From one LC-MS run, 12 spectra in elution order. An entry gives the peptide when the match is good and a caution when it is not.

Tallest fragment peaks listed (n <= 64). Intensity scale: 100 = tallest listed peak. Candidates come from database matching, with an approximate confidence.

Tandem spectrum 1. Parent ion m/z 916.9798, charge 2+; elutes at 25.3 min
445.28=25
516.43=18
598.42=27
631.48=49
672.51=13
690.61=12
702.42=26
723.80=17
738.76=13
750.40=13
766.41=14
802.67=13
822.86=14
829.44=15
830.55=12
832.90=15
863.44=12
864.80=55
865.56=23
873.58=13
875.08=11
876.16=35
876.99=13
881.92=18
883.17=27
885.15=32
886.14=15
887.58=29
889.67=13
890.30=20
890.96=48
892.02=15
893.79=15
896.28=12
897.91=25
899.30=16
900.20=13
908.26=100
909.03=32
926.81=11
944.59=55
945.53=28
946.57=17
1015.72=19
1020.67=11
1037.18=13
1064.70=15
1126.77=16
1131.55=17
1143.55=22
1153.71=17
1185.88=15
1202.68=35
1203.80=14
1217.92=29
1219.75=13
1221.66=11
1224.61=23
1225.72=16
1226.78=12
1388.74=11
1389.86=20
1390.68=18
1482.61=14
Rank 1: GIYVASVQAGGGAAN[+0.9840]AGIQK
Assignment confidence: 0.98
Alternatives: none
Mass error: +1.2 ppm | Order not shown by the fragments: G1-V7, G12-A13, G17-K20
Fragment ions:
- y4, 445.28
- y5, 516.43
- y6, 631.48
- b7-H2O, 672.51
- b7, 690.61
- y7, 702.42
- y9, 830.55
- y10, 887.58
- b9, 889.67
- p-H2O^2, 908.26
- y11, 944.59
- y11 isotope, 945.53
- y12, 1015.72
- b13, 1131.55
- y13, 1143.55
- b14, 1202.68
- b14 isotope, 1203.80
- b16, 1388.74

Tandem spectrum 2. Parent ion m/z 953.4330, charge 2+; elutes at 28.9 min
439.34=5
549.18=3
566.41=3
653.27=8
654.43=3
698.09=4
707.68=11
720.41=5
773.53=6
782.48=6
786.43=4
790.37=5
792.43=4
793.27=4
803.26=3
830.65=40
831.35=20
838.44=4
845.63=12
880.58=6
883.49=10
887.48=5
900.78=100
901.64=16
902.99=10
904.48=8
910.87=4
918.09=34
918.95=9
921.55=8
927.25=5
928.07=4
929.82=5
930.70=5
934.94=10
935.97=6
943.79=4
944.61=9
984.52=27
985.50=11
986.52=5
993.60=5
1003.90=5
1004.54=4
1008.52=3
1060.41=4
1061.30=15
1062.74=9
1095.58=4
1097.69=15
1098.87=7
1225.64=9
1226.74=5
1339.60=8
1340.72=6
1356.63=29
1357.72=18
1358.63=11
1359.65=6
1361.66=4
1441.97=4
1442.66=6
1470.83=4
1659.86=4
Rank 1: EFGTMNGAITTEDVYEK picked at isotope +1
Assignment confidence: 0.99
Alternatives: none
Species: Eubacterium limosum | Order not shown by the fragments: E1-G3, G7-A8, D13-V14, Y15-K17
Fragment ions:
- y3, 439.34
- b5, 566.41
- y5, 653.27
- y5 isotope, 654.43
- b7-NH3, 720.41
- y6, 782.48
- y14^2, 786.43
- b8-H2O, 790.37
- y7, 883.49
- b9-NH3, 904.48
- b9, 921.55
- y8, 984.52
- y8 isotope, 985.50
- b10-H2O, 1004.54
- a11, 1095.58
- y9, 1097.69
- y9 isotope, 1098.87
- y11, 1225.64
- y11 isotope, 1226.74
- y12, 1339.60
- y12 isotope, 1340.72
- y13, 1470.83

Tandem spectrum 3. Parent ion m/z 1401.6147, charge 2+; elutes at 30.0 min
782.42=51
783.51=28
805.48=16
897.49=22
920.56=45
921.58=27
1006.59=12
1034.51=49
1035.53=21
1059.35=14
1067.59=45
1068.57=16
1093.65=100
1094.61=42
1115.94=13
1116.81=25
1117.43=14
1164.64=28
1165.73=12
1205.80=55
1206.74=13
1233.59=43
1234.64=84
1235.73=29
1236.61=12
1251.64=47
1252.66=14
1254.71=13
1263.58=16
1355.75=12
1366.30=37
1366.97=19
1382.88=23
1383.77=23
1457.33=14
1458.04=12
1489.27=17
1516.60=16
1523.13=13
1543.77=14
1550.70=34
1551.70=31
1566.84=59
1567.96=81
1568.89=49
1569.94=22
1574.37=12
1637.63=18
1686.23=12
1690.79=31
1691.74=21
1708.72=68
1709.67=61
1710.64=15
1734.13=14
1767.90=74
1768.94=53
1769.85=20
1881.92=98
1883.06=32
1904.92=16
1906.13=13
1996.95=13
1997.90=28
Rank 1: LYDYIHDNPQC[+57.0215]MSAPVDYTN[+0.9840]DIR picked at isotope +1
Assignment confidence: 0.60
Alternatives: none
Fragment ions:
- y6, 782.42
- y6 isotope, 783.51
- b6, 805.48
- y7, 897.49
- b7, 920.56
- b7 isotope, 921.58
- a8, 1006.59
- b8, 1034.51
- b8 isotope, 1035.53
- y18^2, 1067.59
- y9, 1093.65
- y9 isotope, 1094.61
- y10, 1164.64
- y10 isotope, 1165.73
- y20^2, 1205.80
- y11, 1251.64
- y11 isotope, 1252.66
- b12, 1550.70
- b12 isotope, 1551.70
- b13, 1637.63
- b14-H2O, 1690.79
- b14, 1708.72
- b14 isotope, 1709.67
- y15, 1767.90
- y15 isotope, 1768.94
- y16, 1881.92
- y16 isotope, 1883.06
- b16, 1904.92
- y17, 1996.95

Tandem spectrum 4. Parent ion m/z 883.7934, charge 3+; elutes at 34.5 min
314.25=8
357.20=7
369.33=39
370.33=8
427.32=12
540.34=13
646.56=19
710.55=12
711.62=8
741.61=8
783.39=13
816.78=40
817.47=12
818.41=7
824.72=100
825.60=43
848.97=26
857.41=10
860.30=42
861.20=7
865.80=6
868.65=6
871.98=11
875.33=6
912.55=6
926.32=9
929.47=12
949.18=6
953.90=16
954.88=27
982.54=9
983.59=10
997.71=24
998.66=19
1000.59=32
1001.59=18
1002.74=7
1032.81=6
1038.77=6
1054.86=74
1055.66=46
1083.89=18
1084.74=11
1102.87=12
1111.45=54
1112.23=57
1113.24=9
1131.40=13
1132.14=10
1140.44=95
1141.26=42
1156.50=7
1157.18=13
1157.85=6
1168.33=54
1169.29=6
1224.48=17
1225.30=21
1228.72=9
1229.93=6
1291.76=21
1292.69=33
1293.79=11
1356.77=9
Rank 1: SLLLINSGMAPMKPYFTGDEIPPR picked at isotope +2
Assignment confidence: 0.98
Alternatives: none
Species: Eubacterium limosum | Order not shown by the fragments: S1-L2, G8-M9, P11-M12, P14-T17, G18-E20, P22-R24
Fragment ions:
- b3, 314.25
- y3, 369.33
- y3 isotope, 370.33
- b4, 427.32
- b5, 540.34
- y11^2, 646.56
- y12^2, 710.55
- b7, 741.61
- y7, 783.39
- y22^3, 816.78
- y14^2, 824.72
- y15^2, 860.30
- b9-NH3, 912.55
- b9, 929.47
- y17^2, 953.90
- b10-H2O, 982.54
- b10-NH3, 983.59
- y18^2, 997.71
- b10, 1000.59
- b10 isotope, 1001.59
- y19^2, 1054.86
- b20^2, 1083.89
- y20^2, 1111.45
- b21-H2O^2, 1131.40
- b21^2, 1140.44
- y22^2, 1224.48
- b12, 1228.72
- y11, 1291.76
- b13, 1356.77

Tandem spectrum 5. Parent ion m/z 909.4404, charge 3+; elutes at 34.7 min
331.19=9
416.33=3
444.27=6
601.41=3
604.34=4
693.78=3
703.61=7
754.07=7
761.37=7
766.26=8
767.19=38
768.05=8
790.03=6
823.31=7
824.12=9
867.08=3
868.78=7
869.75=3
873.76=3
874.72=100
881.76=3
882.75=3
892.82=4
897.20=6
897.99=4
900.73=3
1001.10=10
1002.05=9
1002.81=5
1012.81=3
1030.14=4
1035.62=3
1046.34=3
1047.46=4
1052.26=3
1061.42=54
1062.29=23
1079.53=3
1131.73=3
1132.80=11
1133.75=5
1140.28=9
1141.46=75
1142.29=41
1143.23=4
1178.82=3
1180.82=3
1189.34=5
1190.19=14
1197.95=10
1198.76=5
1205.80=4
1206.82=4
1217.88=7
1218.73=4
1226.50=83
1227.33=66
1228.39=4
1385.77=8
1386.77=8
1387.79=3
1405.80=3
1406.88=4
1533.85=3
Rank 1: C[+57.0215]IGIC[+57.0215]PFDAIATPNDESFDVLNKK picked at isotope +2
Assignment confidence: 0.85
Alternatives: none
Order not shown by the fragments: C1-I2, P6-A11, P13-N14, E16-D19, V20-K24
Fragment ions:
- b3, 331.19
- b4, 444.27
- y5, 601.41
- b5, 604.34
- y12^2, 703.61
- y13^2, 754.07
- b14^2, 766.26
- y19^2, 1061.42
- y9, 1079.53
- y20^2, 1141.46
- y21^2, 1197.95
- y22^2, 1226.50
- y12, 1405.80

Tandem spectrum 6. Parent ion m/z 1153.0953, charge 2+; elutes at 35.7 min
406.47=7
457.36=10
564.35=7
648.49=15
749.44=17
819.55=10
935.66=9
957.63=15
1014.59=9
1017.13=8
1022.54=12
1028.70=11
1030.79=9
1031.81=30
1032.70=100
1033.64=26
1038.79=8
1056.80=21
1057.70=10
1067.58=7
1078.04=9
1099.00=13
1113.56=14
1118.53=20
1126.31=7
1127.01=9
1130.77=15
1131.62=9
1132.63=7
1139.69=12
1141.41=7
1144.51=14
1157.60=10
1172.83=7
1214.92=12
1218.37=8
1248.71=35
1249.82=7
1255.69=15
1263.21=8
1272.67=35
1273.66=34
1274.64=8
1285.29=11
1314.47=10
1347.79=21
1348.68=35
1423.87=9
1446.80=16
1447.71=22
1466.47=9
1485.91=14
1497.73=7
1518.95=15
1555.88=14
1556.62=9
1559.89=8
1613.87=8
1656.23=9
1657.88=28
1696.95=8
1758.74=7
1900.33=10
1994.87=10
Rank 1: IIYFASYVVTDPGETPLQYK picked at isotope +1
Assignment confidence: 0.99
Alternatives: none
Species: Eubacterium limosum | Order not shown by the fragments: I1-A5, S6-Y7, G13-E14, P16-K20
Fragment ions:
- y5, 648.49
- y6, 749.44
- y8, 935.66
- b8, 957.63
- y9-H2O, 1014.59
- a9, 1028.70
- y18-H2O^2, 1030.79
- y9, 1032.70
- y9 isotope, 1033.64
- b9-H2O, 1038.79
- b9, 1056.80
- b9 isotope, 1057.70
- b10-H2O, 1139.69
- b10, 1157.60
- y11, 1248.71
- y11 isotope, 1249.82
- b11, 1272.67
- b11 isotope, 1273.66
- y12, 1347.79
- y13, 1446.80
- b14, 1555.88
- y15, 1696.95

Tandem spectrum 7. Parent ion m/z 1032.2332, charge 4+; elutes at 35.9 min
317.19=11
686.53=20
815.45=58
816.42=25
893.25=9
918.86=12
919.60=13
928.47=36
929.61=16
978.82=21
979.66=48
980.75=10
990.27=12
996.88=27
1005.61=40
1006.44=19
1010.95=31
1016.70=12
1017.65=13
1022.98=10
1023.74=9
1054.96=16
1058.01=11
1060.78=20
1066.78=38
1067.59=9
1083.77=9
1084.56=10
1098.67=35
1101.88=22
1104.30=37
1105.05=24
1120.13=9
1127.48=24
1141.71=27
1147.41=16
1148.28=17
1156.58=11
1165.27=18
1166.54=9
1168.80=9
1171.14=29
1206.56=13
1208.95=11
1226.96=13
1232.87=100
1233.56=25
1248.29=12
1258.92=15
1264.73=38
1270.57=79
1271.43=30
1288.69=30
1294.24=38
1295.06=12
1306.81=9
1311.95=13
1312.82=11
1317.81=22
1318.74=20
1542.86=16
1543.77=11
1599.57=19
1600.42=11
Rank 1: DFMADINLYNVHYTSSHIMGTTGGDNNDLIEANALAAR picked at isotope +1
Assignment confidence: 0.70
Alternatives: DFMADIN[+0.9840]LYNVHYTSSHIMGTTGGDNNDLIEANALAAR 0.10; DFMADINLYN[+0.9840]VHYTSSHIMGTTGGDNNDLIEANALAAR 0.05
Fragment ions (top candidate):
- y3, 317.19
- y7, 686.53
- y8, 815.45
- y8 isotope, 816.42
- y9, 928.47
- y9 isotope, 929.61
- b29^3, 1066.78
- b30^3, 1104.30
- y22^2 or b19^2, 1127.48
- y11, 1156.58
- y23^2 or b32^3, 1171.14
- b34^3, 1232.87
- y12, 1270.57
- y12 isotope, 1271.43
- b36^3, 1294.24
- b37^3, 1317.81
- b28^2, 1542.86
- b29^2, 1599.57

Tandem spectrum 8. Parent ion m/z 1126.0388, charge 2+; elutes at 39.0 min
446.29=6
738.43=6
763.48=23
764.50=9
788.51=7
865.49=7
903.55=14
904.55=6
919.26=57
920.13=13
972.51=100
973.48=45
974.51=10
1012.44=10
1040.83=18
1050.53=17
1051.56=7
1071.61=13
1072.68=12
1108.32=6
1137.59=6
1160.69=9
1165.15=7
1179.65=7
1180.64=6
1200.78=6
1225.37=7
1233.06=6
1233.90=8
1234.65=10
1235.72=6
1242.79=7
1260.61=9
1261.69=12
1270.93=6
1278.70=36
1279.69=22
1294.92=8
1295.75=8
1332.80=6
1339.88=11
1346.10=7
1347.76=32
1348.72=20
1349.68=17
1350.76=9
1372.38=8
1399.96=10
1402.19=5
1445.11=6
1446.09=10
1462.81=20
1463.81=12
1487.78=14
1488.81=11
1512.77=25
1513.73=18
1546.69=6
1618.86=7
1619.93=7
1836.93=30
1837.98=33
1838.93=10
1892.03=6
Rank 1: AVGWPNIYDYVPGMGEAWPK picked at isotope +1
Assignment confidence: 0.90
Alternatives: none
Species: Eubacterium limosum | Order not shown by the fragments: A1-V2, G3-W4, P5-I7, P12-K20
Fragment ions:
- b7, 738.43
- y16^2, 919.26
- y9, 972.51
- y9 isotope, 973.48
- y18^2, 1040.83
- y10, 1071.61
- b10, 1179.65
- b10 isotope, 1180.64
- y11, 1234.65
- y11 isotope, 1235.72
- b11-H2O, 1260.61
- b11-NH3, 1261.69
- b11, 1278.70
- b11 isotope, 1279.69
- y12-NH3, 1332.80
- a12, 1347.76
- y12, 1349.68
- y12 isotope, 1350.76
- y13, 1512.77
- y13 isotope, 1513.73
- b14-NH3, 1546.69
- y16, 1836.93
- y16 isotope, 1837.98

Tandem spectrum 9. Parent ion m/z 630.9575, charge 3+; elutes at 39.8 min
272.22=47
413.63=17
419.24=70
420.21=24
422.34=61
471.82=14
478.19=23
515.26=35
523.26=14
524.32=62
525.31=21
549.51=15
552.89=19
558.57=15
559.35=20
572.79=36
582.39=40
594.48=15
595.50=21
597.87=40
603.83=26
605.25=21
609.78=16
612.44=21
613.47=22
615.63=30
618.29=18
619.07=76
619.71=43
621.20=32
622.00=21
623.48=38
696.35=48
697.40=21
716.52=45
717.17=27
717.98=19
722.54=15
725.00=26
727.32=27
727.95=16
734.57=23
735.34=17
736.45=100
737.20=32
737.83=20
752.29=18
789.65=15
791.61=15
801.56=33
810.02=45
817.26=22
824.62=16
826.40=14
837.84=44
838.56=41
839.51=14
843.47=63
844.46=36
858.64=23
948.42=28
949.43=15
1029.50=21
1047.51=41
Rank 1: EIAQDMEMVFNYFPR picked at isotope +1
Assignment confidence: 0.99
Alternatives: none
Order not shown by the fragments: E1-I2, A3-Q4, D5-M8
Fragment ions:
- y2, 272.22
- y3, 419.24
- y3 isotope, 420.21
- y6^2, 422.34
- y7^2, 471.82
- b9-H2O^2, 515.26
- b9^2, 524.32
- y4, 582.39
- b10^2, 597.87
- y5, 696.35
- y5 isotope, 697.40
- y11^2, 725.00
- b12-H2O^2, 727.32
- b12^2, 736.45
- b13^2, 810.02
- y13^2, 824.62
- y6-NH3, 826.40
- y6, 843.47
- y6 isotope, 844.46
- b14^2, 858.64
- b8, 948.42
- b8 isotope, 949.43
- b9-H2O, 1029.50
- b9, 1047.51

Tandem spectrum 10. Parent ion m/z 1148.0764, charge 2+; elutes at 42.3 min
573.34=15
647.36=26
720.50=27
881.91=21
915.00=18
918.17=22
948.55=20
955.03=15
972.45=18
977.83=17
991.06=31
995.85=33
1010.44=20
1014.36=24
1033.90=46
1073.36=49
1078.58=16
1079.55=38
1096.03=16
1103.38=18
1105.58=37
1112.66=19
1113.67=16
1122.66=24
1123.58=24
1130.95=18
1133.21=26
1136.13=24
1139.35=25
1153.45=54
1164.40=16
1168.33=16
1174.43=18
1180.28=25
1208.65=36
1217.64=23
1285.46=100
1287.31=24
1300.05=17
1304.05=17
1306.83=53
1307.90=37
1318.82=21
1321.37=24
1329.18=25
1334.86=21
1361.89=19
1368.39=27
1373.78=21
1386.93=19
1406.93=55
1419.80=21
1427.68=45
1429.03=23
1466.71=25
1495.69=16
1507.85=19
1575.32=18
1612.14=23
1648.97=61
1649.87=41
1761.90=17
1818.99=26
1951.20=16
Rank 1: DISAFLN[+0.9840]NLDIQTEFIDGLR
Assignment confidence: 0.60
Alternatives: DISAFLNN[+0.9840]LDIQTEFIDGLR 0.40
Species: Eubacterium limosum
Fragment ions (top candidate):
- y5, 573.34
- b6, 647.36
- y6, 720.50
- y16^2, 955.03
- b9-NH3, 972.45
- y18^2, 1033.90
- y9, 1078.58
- p-H2O^2, 1139.35
- b11, 1217.64
- y11, 1306.83
- y11 isotope, 1307.90
- y12, 1419.80
- y14, 1648.97
- y14 isotope, 1649.87
- y15, 1761.90
- b16-NH3, 1818.99
- b17, 1951.20

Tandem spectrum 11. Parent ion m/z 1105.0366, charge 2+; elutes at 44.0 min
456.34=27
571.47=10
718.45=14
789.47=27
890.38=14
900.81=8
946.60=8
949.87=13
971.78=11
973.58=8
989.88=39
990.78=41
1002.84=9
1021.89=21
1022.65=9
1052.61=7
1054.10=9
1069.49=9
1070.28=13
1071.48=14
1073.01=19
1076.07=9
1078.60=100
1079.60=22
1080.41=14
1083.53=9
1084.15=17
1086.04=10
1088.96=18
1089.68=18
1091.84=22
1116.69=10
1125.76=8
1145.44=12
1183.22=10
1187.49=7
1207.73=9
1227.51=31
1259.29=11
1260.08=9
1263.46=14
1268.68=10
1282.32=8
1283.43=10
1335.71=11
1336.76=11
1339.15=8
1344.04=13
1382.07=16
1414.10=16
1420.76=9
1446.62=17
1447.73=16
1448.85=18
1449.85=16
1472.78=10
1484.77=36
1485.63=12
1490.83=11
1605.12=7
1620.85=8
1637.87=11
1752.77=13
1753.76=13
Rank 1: GQAVC[+57.0215]MILQDAMTAFDPLAR picked at isotope +1
Assignment confidence: 0.99
Alternatives: none
Order not shown by the fragments: Q2-I7, P17-R20
Fragment ions:
- y4, 456.34
- y5, 571.47
- y6, 718.45
- y7, 789.47
- y8, 890.38
- a9, 973.58
- y19^2, 1076.07
- b10, 1116.69
- b11, 1187.49
- y11, 1207.73
- y12, 1335.71
- y12 isotope, 1336.76
- y13, 1448.85
- y13 isotope, 1449.85
- b14-H2O, 1472.78
- b14, 1490.83
- b15-NH3, 1620.85
- b15, 1637.87
- b16, 1752.77
- b16 isotope, 1753.76

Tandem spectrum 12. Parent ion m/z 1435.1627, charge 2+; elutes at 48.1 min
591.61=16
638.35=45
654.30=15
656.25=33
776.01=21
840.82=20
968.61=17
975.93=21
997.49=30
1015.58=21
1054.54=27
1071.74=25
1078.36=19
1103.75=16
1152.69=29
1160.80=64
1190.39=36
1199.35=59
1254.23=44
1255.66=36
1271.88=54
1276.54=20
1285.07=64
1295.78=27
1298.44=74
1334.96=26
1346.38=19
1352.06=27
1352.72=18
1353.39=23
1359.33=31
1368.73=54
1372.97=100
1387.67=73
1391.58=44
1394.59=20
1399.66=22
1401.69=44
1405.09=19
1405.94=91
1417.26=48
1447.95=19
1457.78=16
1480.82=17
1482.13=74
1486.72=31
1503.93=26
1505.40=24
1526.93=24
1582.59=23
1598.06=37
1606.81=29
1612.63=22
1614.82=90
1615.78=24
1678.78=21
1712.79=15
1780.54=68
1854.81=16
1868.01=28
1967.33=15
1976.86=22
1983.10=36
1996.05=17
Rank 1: GVETAEDALQGAMDIIAETISDNADYR picked at isotope +1
Assignment confidence: 0.60
Alternatives: none
Fragment ions:
- y5, 638.35
- b10-NH3, 997.49
- y9 or b11-NH3, 1054.54
- b11, 1071.74
- b13-H2O, 1255.66
- y13, 1480.82
- b16, 1614.82
- b16 isotope, 1615.78
- y17, 1854.81
- y18, 1983.10

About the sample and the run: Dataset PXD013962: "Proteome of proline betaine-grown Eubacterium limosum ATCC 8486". The sample material stems from Eubacterium limosum. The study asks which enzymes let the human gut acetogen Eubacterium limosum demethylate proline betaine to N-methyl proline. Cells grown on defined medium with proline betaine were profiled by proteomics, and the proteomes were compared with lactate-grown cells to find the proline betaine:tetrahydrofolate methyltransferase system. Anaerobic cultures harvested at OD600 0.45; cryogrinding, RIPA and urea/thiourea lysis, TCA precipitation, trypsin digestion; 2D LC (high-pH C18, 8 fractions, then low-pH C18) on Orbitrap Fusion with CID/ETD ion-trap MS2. Experimental condition: strain: ATCC 8486; material: cells; medium: defined medium with 50 mM proline betaine; treatment: growth substrate proline betaine. Enzyme: trypsin. Spectra were acquired on Orbitrap Fusion. Fragment tolerance: 0.5 m/z.